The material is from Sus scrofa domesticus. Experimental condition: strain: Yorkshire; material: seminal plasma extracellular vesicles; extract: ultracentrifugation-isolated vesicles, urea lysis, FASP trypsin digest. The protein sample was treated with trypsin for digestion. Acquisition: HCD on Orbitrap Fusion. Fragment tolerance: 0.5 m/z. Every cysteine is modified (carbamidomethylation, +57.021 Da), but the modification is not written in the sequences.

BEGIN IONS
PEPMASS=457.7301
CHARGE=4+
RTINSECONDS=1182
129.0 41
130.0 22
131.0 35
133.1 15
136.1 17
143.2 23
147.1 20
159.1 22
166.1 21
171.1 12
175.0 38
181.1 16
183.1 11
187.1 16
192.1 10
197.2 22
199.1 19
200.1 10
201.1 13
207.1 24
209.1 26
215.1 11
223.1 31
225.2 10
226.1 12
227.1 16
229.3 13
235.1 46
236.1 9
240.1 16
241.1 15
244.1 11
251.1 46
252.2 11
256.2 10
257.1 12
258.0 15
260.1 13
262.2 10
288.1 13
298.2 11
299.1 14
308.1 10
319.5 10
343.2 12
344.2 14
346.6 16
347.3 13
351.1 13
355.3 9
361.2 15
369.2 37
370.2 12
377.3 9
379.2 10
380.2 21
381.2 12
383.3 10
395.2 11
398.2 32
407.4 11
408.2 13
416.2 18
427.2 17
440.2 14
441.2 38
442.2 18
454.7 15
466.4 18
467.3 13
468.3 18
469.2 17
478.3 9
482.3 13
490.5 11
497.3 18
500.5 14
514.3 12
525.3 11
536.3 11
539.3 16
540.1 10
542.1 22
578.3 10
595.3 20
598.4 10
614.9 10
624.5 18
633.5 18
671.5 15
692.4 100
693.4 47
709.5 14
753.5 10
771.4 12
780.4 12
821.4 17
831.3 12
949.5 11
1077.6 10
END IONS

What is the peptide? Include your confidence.
VCAHLGLGAQEPHPGER (99%)

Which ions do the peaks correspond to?
175.0 [y1], 361.2 [y3], 595.3 [y5], 692.4 [y6], 821.4 [y7], 949.5 [y8], 1077.6 [y10], 539.3 [y10^2], 624.5 [y12^2], 260.1 [b2], 468.3 [b4], 235.1 [b4^2], 441.2 [y4-NH3], 693.4 [y6 13C]

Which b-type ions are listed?
b2 and b4.

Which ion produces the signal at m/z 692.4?
Peak m/z 692.4 -> y6: the last 6 residues (PHPGER), charge 1+.

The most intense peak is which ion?
At m/z 692.4 the ion is y6, which denotes the last 6 residues (PHPGER), charge 1+.